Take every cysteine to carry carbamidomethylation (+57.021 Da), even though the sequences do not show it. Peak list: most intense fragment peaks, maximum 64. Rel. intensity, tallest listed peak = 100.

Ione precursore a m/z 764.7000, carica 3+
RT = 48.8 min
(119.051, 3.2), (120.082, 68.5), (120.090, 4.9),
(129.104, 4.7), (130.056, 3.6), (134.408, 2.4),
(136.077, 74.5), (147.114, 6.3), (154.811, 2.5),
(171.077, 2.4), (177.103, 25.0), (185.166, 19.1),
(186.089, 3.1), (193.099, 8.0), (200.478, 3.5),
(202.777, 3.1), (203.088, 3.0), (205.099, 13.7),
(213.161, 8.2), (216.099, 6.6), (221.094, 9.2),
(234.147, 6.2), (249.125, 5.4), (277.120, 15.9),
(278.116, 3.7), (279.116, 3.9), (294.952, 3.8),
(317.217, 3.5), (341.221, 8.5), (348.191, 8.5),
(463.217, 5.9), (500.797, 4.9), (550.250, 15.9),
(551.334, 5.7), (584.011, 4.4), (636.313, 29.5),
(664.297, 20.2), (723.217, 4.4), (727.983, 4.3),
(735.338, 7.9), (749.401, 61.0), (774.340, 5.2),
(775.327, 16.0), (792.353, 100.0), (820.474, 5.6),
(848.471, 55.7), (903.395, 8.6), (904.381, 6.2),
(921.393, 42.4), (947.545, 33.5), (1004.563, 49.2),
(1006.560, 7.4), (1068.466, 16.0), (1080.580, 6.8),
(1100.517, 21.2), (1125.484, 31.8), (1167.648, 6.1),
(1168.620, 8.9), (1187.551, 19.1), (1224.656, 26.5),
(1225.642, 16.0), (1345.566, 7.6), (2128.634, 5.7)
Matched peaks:
120.082: imm. F
129.104: y1-H2O+
136.077: imm. Y
147.114: y1+
177.103: internal GF-CO
185.166: internal VL-CO
186.089: internal AN
193.099: internal GY-CO
205.099: internal GF
213.161: internal VL
221.094: internal GY
234.147: y2+
249.125: internal FE-CO
277.120: internal FE
278.116: internal GYG
348.191: y3+
463.217: y4+
550.250: y5+
636.313: b6+
664.297: y6+
735.338: y7+
749.401: b7+
774.340: y8-H2O+
775.327: y8-NH3+
792.353: y8+
820.474: a8+
848.471: b8+
903.395: y9-H2O+
904.381: y9-NH3+
921.393: y9+
947.545: b9+
1004.563: b10+
1068.466: y10+
1125.484: y11+
1224.656: b12+
1345.566: y13+
Likeliest peptide: NLDHGVLVVGYGFEGANSN(+0.98)NSK
Confidence in the match: 90%
Could also be: NLDHGVLVVGYGFEGANSNN(+0.98)SK (5%)
Calculated mass: 2291.0818 Da
Precursor error: -1.6 ppm
Bonds covered: 16 of 21
Species: Homo sapiens

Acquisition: Source species: Homo sapiens. Proteins were proteolysed with trypsin. Note that fragmentation was by HCD.